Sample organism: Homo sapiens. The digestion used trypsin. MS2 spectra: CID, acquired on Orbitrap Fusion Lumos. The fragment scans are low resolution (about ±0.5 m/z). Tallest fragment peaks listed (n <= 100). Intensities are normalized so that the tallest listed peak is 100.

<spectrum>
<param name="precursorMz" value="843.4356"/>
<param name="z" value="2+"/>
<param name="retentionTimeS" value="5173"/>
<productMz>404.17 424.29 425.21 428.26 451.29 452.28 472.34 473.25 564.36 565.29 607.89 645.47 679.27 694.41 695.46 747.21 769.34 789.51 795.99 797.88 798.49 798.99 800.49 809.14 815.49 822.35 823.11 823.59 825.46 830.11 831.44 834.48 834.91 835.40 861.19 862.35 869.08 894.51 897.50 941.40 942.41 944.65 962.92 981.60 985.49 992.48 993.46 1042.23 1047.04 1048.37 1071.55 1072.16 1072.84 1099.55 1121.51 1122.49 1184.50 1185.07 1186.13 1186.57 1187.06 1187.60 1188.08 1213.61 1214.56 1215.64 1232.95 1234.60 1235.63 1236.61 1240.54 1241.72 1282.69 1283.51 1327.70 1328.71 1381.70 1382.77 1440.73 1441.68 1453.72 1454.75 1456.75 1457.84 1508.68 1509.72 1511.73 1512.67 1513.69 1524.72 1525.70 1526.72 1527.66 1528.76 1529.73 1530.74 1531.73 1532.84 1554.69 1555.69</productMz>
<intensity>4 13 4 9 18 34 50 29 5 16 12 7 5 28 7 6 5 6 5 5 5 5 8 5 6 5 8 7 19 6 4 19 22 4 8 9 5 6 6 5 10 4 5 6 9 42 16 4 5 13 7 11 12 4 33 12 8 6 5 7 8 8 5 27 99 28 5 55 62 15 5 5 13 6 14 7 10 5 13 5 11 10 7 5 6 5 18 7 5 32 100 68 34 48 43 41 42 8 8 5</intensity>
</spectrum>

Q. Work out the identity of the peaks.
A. y4 = 472.34 | y8 = 992.48 | y9 +E = 1121.51 | y10 +L = 1234.60 | b1 +[+304.2071]-F = 452.28 | b2 +L = 565.29 | b3 +E = 694.41 | b4 +M = 825.46 | b5 +C[+57.0215] = 985.49 | b6 +N = 1099.55 | b7 +D = 1214.56 | b8 +L = 1327.70 | b9 +L = 1440.73 | b10 +A = 1511.73 | a1 = 424.29 | a6 = 1071.55 | a7 = 1186.57 | parent-18^2+ = 834.48 | b3 M+1 = 695.46 | y8 M+1 = 993.46 | y9 M+1 = 1122.49 | b7 M+1 = 1215.64 | b8 M+1 = 1328.71 | b9 M+1 = 1441.68 | b10 M+1 = 1512.67

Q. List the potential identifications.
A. {"[+304.2071]-FLEMC[+57.0215]NDLLAR": 0.99}

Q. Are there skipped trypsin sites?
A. No, none.

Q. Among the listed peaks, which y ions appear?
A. y4, y8, y9 and y10.

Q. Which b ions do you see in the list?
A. b1, b2, b3, b4, b5, b6, b7, b8, b9 and b10.

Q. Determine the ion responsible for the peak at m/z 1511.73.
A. mz=1511.73; ion=b10; description=the first 10 residues (FLEMCNDLLA), charge 1+